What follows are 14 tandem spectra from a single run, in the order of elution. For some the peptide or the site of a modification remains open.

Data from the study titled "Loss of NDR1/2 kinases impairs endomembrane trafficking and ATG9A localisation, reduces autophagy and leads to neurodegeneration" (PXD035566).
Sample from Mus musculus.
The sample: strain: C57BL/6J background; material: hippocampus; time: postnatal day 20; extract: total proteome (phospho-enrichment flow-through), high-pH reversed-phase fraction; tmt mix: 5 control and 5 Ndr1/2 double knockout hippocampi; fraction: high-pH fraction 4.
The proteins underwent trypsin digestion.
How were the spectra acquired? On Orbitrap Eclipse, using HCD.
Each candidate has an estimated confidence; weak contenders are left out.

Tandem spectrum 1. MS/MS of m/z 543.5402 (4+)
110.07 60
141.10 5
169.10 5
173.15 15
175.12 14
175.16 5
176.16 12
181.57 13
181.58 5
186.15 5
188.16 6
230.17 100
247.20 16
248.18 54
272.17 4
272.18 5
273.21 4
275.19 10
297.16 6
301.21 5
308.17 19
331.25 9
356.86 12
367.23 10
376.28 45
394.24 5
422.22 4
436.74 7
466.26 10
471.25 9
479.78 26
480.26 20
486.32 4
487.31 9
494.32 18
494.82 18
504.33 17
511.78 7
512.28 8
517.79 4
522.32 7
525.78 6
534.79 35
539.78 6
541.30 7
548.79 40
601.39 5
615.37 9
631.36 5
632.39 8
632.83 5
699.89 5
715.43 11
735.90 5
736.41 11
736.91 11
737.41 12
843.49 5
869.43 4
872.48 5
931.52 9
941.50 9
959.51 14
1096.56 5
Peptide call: [TMT6plex]-RNDTVGSHPAQM[Oxidation]QQK[TMT6plex], 98%
Modified residues: a TMT 6/10/11-plex tag on the N-terminus, oxidation on M12 and a TMT 6/10/11-plex tag on K15
Elemental formula: C84[13C]8H153N27[15N]2O29S
Calculated monoisotopic mass: 2170.1319 Da
Organism: Mus musculus
Labelled peaks: Imm-H = 110.07 | tag ion = 230.17 | int PAQ = 297.16 | b3^2 = 308.17 | y1 = 376.28 | b10^3 = 422.22 | b6^2 = 436.74 | b7-H2O^2 = 471.25 | b7^2 = 480.26 | y2-H2O = 486.32 | y2-NH3 = 487.31 | y2 = 504.33 | b8-H2O^2 = 539.78 | b8^2 = 548.79 | y3-NH3 = 615.37 | y3 = 632.39 | b10^2 = 632.83 | y4-CH4SO = 715.43 | y5-CH4SO = 843.49 | b6 = 872.48 | a7 = 931.52 | b7-H2O = 941.50 | b7 = 959.51 | b8 = 1096.56

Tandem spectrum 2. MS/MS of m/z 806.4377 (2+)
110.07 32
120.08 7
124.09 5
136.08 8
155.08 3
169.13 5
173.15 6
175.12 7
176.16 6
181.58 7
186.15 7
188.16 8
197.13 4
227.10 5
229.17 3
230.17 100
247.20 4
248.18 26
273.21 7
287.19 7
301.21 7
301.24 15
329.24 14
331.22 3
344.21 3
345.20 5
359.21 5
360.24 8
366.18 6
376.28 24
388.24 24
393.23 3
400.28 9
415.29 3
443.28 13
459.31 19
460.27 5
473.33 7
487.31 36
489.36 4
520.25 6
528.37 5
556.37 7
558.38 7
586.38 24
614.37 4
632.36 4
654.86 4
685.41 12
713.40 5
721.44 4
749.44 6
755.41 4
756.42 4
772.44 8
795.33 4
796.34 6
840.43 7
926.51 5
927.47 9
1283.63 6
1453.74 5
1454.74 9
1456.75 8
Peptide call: [TMT6plex]-VNLESPGPERVW, 99%
Modified residues: a TMT 6/10/11-plex tag on the N-terminus
Elemental formula: C70[13C]4H115N18[15N]O21
Calculated monoisotopic mass: 1610.8619 Da
Organism: Mus musculus
Labelled peaks: tag ion = 230.17 | a1 = 301.24 | b1 = 329.24 | a2 = 415.29 | b2 = 443.28 | y3 = 460.27 | a3 = 528.37 | b3 = 556.37 | b10^2 = 654.86 | b4 = 685.41 | b5-NH3 = 755.41 | b5 = 772.44 | y7 = 840.43 | b7 = 926.51 | y8 = 927.47 | y11 = 1283.63

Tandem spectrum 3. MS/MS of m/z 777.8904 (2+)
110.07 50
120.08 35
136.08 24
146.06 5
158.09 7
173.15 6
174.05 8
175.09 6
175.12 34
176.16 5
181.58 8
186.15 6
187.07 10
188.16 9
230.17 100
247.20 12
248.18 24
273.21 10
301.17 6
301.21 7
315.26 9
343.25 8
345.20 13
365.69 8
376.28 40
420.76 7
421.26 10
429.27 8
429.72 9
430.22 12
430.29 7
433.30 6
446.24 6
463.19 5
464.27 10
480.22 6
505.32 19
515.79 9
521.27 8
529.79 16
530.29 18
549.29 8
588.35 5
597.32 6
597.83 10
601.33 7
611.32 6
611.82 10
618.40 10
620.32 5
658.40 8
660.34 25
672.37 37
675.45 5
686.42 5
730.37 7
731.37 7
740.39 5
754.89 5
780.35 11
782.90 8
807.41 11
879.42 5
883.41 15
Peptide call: [TMT6plex]-W[Trp->Kynurenin]SNFDPTGLER, 35%
Labelled peaks: Imm-F = 120.08 | y1-NH3 = 158.09 | y1 = 175.12 | tag ion = 230.17 | y6 = 672.37 | b5 = 883.41

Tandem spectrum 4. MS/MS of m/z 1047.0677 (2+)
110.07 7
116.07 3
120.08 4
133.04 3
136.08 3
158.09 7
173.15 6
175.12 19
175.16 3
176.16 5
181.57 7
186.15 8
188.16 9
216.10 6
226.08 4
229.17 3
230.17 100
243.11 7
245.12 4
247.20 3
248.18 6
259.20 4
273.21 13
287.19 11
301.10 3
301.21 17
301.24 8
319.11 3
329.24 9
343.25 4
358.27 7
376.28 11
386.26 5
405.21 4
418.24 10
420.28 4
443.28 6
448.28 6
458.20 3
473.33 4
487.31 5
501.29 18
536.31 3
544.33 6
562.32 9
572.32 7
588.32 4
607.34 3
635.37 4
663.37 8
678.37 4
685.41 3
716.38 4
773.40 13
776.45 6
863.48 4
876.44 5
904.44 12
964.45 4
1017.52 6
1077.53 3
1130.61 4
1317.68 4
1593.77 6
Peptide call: [TMT6plex]-AFNTLSQNQILVETER with an M+1 precursor, 99%
Modified residues: a TMT 6/10/11-plex tag on the N-terminus
Elemental formula: C88[13C]4H151N24[15N]O30
Calculated monoisotopic mass: 2091.1163 Da
Organism: Mus musculus
Labelled peaks: Imm-F = 120.08 | y1-NH3 = 158.09 | y1 = 175.12 | tag ion = 230.17 | a1 = 273.21 | b1 = 301.21 | y3 = 405.21 | a2 = 420.28 | b2 = 448.28 | int SQNQ = 458.20 | b3 = 562.32 | a4 = 635.37 | b4 = 663.37 | b5 = 776.45 | b6 = 863.48

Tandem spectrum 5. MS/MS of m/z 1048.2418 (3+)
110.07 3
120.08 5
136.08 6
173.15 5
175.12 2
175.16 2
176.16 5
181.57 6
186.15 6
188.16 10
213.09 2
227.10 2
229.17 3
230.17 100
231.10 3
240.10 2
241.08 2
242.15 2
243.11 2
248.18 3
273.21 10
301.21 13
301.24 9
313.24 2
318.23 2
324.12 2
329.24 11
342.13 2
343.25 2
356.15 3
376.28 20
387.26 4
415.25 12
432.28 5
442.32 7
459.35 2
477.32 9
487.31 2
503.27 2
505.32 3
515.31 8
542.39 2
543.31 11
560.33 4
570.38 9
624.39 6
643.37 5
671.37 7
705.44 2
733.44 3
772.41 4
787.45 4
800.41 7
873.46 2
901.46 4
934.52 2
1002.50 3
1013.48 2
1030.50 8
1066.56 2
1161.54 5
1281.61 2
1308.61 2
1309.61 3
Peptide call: [TMT6plex]-VLQYYQESEK[TMT6plex]PEELGSVTVQ[Deamidated]K[TMT6plex], 90%
Modified residues: a TMT 6/10/11-plex tag on the N-terminus, a TMT 6/10/11-plex tag on K10, deamidation on Q20 and a TMT 6/10/11-plex tag on K21
Elemental formula: C133[13C]12H231N28[15N]3O45
Calculated monoisotopic mass: 3141.7054 Da
Organism: Mus musculus
Labelled peaks: Imm-Y = 136.08 | tag ion = 230.17 | a1 = 301.24 | b1 = 329.24 | y1 = 376.28 | b2 = 442.32 | y2-H2O = 487.31 | y2 = 505.32 | a3 = 542.39 | b3 = 570.38 | y4 = 705.44 | b4 = 733.44

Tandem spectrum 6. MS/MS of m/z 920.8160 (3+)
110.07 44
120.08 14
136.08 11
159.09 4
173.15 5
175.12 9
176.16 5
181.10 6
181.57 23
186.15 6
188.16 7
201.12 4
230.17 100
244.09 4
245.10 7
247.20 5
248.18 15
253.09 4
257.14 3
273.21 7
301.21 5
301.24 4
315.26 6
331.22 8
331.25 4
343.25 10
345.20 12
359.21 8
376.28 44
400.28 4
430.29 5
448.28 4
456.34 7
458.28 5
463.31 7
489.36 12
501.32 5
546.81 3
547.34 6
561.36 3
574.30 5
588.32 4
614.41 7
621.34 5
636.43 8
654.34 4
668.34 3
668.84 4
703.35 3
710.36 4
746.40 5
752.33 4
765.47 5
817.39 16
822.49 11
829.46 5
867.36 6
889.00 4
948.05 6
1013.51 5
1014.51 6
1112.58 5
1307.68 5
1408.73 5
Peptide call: [TMT6plex]-TREFLNESETPM[Oxidation]ASVGEFLK[TMT6plex] with an M+1 precursor, 90%
Modified residues: a TMT 6/10/11-plex tag on the N-terminus, oxidation on M12 and a TMT 6/10/11-plex tag on K20
Elemental formula: C116[13C]8H197N27[15N]2O39S
Calculated monoisotopic mass: 2758.4253 Da
Organism: Mus musculus
Labelled peaks: Imm-F = 120.08 | tag ion = 230.17 | b1 = 331.22 | y1 = 376.28 | y2 = 489.36 | y3 = 636.43 | b9^2 = 668.34 | b9^2 M+1 = 668.84 | b4-NH3 = 746.40 | y4 = 765.47 | y5 = 822.49

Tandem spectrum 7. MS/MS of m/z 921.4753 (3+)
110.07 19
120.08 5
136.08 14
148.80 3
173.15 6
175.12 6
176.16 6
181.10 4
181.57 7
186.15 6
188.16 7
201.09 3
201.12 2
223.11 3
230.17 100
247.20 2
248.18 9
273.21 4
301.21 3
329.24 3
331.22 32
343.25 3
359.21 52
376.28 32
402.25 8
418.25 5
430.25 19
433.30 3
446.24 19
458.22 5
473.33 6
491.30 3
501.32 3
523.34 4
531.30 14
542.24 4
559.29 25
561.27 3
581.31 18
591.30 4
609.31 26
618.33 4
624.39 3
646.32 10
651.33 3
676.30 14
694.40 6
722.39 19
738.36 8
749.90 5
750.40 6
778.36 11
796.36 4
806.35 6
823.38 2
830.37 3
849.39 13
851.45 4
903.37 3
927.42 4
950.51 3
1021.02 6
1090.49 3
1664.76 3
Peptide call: [TMT6plex]-ESYIPTVEDTYRQVISC[Carbamidomethyl]DK[TMT6plex] with an M+1 precursor, 99%
Modified residues: a TMT 6/10/11-plex tag on the N-terminus, carbamidomethylation on C17 and a TMT 6/10/11-plex tag on K19
Elemental formula: C115[13C]8H195N27[15N]2O40S
Calculated monoisotopic mass: 2760.4046 Da
Organism: Mus musculus
Labelled peaks: Imm-Y = 136.08 | tag ion = 230.17 | a1 = 331.22 | b1 = 359.21 | y1 = 376.28 | a2 = 418.25 | b2 = 446.24 | y2 = 491.30 | int PTVED = 542.24 | a3 = 581.31 | b3-H2O = 591.30 | b3 = 609.31 | y3 = 651.33 | a4 = 694.40 | b4 = 722.39 | y4 = 738.36 | y10^2 = 749.90 | y10^2 M+1 = 750.40 | y5 = 851.45 | y6 = 950.51

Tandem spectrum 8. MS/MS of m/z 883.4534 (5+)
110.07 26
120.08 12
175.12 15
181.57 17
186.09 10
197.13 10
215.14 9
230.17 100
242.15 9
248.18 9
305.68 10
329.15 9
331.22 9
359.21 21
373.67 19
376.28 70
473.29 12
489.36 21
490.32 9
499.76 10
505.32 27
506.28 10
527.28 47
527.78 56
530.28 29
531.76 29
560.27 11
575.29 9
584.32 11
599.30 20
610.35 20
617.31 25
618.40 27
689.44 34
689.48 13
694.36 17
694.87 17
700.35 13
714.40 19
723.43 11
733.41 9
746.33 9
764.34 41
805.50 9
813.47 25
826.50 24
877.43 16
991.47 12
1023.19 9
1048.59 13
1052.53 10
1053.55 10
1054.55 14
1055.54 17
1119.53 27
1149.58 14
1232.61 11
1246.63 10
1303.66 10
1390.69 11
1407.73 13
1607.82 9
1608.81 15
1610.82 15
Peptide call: [TMT6plex]-NGESM[Oxidation]LNAGLITASSLQEAEQLQREHEQFQHAIEK[TMT6plex] with an M+2 precursor, 90%
Modified residues: a TMT 6/10/11-plex tag on the N-terminus, oxidation on M5 and a TMT 6/10/11-plex tag on K35
Elemental formula: C182[13C]8H306N52[15N]2O64S
Calculated monoisotopic mass: 4410.2280 Da
Organism: Mus musculus
Labelled peaks: Imm-H = 110.07 | Imm-F = 120.08 | tag ion = 230.17 | int AGL = 242.15 | int QEA = 329.15 | y1 = 376.28 | y2 = 505.32 | b3 = 530.28 | b4-H2O = 599.30 | b4 = 617.31 | y3 = 618.40 | y4 = 689.44 | b5-CH4SO = 700.35 | b5-H2O = 746.33 | b5 = 764.34 | y5 = 826.50 | b6 = 877.43 | b7 = 991.47 | b9 = 1119.53 | b10 = 1232.61

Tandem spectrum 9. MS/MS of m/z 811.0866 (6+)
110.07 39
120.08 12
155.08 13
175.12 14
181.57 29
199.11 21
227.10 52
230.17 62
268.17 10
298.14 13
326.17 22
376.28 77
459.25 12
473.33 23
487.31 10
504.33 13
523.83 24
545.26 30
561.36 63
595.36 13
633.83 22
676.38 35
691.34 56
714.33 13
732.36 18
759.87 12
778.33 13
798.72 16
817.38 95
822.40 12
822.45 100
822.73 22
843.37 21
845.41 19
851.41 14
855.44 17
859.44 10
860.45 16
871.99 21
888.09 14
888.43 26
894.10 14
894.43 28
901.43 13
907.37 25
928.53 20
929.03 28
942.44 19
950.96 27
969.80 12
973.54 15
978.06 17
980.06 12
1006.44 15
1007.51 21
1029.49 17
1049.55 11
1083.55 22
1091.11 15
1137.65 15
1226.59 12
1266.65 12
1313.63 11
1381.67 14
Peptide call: [TMT6plex]-RTFPLC[Carbamidomethyl]FDDHDPAVIHENASQPEVLVPIRLDMEIDGQK[TMT6plex] with an M+1 precursor, 98%
Modified residues: a TMT 6/10/11-plex tag on the N-terminus, carbamidomethylation on C6 and a TMT 6/10/11-plex tag on K38
Elemental formula: C209[13C]8H341N55[15N]2O65S2
Calculated monoisotopic mass: 4859.4781 Da
Organism: Mus musculus
Labelled peaks: Imm-H = 110.07 | Imm-F = 120.08 | int PE-CO = 199.11 | int PE = 227.10 | tag ion = 230.17 | int PAV = 268.17 | int PEV = 326.17 | y1 = 376.28 | y2-NH3 = 487.31 | y2 = 504.33 | b11^3 = 545.26 | y3 = 561.36 | int PIRLD = 595.36 | b8^2 = 633.83 | y4 = 676.38 | b9^2 = 691.34 | b10^2 = 759.87 | b18^3 = 798.72 | b11^2 = 817.38 | b19^3 = 822.40 | y12^2 = 822.45 | b19^3 M+1 = 822.73 | b20^3 = 851.41 | y13^2 = 871.99 | b21^3 = 894.10 | b21^3 M+1 = 894.43 | b13^2 = 901.43 | y14^2 = 928.53 | y14^2 M+1 = 929.03 | b14-NH3^2 = 942.44 | b14^2 = 950.96 | y15^2 = 978.06 | b15^2 = 1007.51 | y7 = 1049.55 | y17^2 = 1091.11 | b8 = 1266.65 | b9 = 1381.67

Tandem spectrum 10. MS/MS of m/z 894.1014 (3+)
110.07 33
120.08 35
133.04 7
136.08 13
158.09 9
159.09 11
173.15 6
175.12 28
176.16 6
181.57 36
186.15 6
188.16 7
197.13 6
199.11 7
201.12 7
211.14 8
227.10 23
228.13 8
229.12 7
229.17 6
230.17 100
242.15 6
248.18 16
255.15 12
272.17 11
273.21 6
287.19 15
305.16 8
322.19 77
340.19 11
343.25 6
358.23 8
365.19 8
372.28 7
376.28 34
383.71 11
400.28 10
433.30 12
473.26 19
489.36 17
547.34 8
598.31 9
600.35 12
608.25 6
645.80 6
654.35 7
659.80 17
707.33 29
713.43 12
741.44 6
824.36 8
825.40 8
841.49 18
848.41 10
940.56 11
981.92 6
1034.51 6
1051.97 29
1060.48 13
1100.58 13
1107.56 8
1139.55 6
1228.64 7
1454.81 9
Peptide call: [TMT6plex]-GIFTSGTWEERSDEISFADFR with an M+1 precursor, 85%
Modified residues: a TMT 6/10/11-plex tag on the N-terminus
Elemental formula: C117[13C]4H176N29[15N]O39
Calculated monoisotopic mass: 2678.2816 Da
Organism: Mus musculus
Labelled peaks: Imm-F = 120.08 | y1-NH3 = 158.09 | Imm-W = 159.09 | y1 = 175.12 | tag ion = 230.17 | b1 = 287.19 | y2-NH3 = 305.16 | y2 = 322.19 | a2 = 372.28 | b2 = 400.28 | b3 = 547.34 | b13^2 = 848.41

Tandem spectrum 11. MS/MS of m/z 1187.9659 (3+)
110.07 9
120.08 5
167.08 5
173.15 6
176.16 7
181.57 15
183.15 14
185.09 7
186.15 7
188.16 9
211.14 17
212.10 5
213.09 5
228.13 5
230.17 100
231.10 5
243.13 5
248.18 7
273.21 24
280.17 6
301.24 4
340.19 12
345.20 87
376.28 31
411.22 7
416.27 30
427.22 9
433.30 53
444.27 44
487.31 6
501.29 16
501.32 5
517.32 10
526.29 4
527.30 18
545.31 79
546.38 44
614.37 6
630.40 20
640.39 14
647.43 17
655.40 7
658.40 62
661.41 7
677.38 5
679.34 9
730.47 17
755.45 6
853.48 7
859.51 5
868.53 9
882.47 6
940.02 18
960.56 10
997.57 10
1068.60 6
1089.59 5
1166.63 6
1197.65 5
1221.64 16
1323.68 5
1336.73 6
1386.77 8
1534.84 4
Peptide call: [TMT6plex]-DVTLPLEAERPLVTDMTPSLETEM[Oxidation]TLGK[TMT6plex] with an M+1 precursor, 55% / [TMT6plex]-DVTLPLEAERPLVTDM[Oxidation]TPSLETEMTLGK[TMT6plex] with an M+1 precursor, 45%
The site of the modification is ambiguous.
Organism: Mus musculus
Labelled peaks (first sequence): int PS-H2O = 167.08 | int LP-CO = 183.15 | int PS = 185.09 | int LP = 211.14 | int ET-H2O = 213.09 | tag ion = 230.17 | int ET = 231.10 | int LE = 243.13 | int PLE = 340.19 | b1 = 345.20 | y1 = 376.28 | int PLEA = 411.22 | a2 = 416.27 | int PSLE = 427.22 | y2 = 433.30 | b2 = 444.27 | a3 = 517.32 | int PLVTD = 526.29 | b3-H2O = 527.30 | b3 = 545.31 | y3 = 546.38 | y4-NH3 = 630.40 | b4-H2O = 640.39 | y4 = 647.43 | b4 = 658.40 | b10^2 = 677.38 | y5-CH4SO = 730.47 | b5 = 755.45 | y6-CH4SO = 859.51 | b6 = 868.53 | b15^2 = 940.02 | y7-CH4SO = 960.56 | b7 = 997.57 | b8 = 1068.60 | y8-CH4SO = 1089.59 | b9 = 1197.65 | b10-NH3 = 1336.73 | y11-CH4SO = 1386.77

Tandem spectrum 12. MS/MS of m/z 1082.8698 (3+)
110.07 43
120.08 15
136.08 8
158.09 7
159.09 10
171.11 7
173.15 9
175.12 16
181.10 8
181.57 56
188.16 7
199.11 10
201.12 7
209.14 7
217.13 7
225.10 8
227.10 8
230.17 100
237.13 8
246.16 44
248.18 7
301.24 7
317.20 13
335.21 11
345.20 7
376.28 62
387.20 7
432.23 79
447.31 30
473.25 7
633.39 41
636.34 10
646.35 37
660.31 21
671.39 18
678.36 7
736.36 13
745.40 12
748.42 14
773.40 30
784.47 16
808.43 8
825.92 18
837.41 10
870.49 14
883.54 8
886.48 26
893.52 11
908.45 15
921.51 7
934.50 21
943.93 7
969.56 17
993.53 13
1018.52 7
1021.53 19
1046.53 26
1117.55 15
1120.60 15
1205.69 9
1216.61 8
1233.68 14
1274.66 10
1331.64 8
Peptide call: [TMT6plex]-SN[Deamidated]GGNLLC[Carbamidomethyl]AVDESNDHVLSVWDWAK[TMT6plex] with an M+1 precursor, 90%
Modified residues: a TMT 6/10/11-plex tag on the N-terminus, deamidation on N2, carbamidomethylation on C8 and a TMT 6/10/11-plex tag on K25
Elemental formula: C136[13C]8H219N35[15N]2O46S
Calculated monoisotopic mass: 3244.5865 Da
Organism: Mus musculus
Labelled peaks: Imm-H = 110.07 | Imm-W = 159.09 | int AV = 171.11 | int LS = 201.12 | int HV-CO = 209.14 | tag ion = 230.17 | int HV = 237.13 | b1 = 317.20 | y1 = 376.28 | int LLC[Carbamidomethyl] = 387.20 | b2 = 432.23 | y2 = 447.31 | y3 = 633.39 | b5 = 660.31 | a6 = 745.40 | y4 = 748.42 | b6 = 773.40 | b7 = 886.48 | y5 = 934.50 | b9 = 1117.55 | y7 = 1120.60 | b10 = 1216.61 | y8 = 1233.68 | b11 = 1331.64

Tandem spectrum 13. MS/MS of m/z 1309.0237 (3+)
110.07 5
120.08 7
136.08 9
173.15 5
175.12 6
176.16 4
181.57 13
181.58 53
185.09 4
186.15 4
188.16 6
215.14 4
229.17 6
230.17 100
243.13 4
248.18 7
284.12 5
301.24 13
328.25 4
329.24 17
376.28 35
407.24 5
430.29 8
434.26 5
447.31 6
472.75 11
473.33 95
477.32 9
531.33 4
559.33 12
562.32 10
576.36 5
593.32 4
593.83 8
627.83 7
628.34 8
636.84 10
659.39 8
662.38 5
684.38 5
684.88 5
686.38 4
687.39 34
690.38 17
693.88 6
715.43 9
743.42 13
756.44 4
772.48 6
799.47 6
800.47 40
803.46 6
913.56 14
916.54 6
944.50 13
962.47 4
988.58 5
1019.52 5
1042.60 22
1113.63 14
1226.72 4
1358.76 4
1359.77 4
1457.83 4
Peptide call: [TMT6plex]-RITDNDIQSLVLEIEGTNVSTTYITC[Carbamidomethyl]PADPK[TMT6plex] with an M+3 precursor, 90%
Modified residues: a TMT 6/10/11-plex tag on the N-terminus, carbamidomethylation on C26 and a TMT 6/10/11-plex tag on K31
Elemental formula: C164[13C]8H283N41[15N]2O58S
Calculated monoisotopic mass: 3921.0447 Da
Organism: Mus musculus
Labelled peaks: Imm-Y = 136.08 | tag ion = 230.17 | int PAD = 284.12 | y1 = 376.28 | b6^2 = 472.75 | y2 = 473.33 | b8^2 = 593.32 | b8^2 M+1 = 593.83 | b9-H2O^2 = 627.83 | b9-H2O^2 M+1 = 628.34 | b9^2 = 636.84 | y4 = 659.39 | b10-H2O^2 = 684.38 | b10-H2O^2 M+1 = 684.88 | b4 = 715.43 | y5 = 756.44 | b6 = 944.50

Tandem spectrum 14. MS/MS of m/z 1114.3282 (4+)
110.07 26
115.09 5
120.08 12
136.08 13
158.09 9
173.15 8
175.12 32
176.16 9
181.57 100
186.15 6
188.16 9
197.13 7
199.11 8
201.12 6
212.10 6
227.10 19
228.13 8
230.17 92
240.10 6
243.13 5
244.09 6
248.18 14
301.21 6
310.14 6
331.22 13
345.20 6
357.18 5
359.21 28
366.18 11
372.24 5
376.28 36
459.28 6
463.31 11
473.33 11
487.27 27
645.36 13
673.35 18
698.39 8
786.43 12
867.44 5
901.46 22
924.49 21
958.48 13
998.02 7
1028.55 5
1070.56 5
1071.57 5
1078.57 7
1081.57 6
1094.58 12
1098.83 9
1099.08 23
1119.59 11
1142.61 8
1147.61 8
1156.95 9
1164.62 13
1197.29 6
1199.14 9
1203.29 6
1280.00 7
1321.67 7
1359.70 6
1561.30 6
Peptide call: [TMT6plex]-EQWLN[Deamidated]GLALPERLEDLEVVQQRFETLEPEM[Oxidation]NALAAR, 85%
Modified residues: a TMT 6/10/11-plex tag on the N-terminus, deamidation on N5 and oxidation on M30
Elemental formula: C193[13C]4H314N51[15N]O63S
Calculated monoisotopic mass: 4453.2791 Da
Organism: Mus musculus
Labelled peaks: Imm-F = 120.08 | y1-NH3 = 158.09 | y1 = 175.12 | tag ion = 230.17 | a1 = 331.22 | int N[Deamidated]GLA = 357.18 | b1 = 359.21 | a2 = 459.28 | b2 = 487.27 | a3 = 645.36 | b3 = 673.35 | y7-CH4SO = 698.39 | b4 = 786.43 | b5 = 901.46 | y9-CH4SO = 924.49 | b6 = 958.48 | b15^2 = 998.02 | b7 = 1071.57 | b8 = 1142.61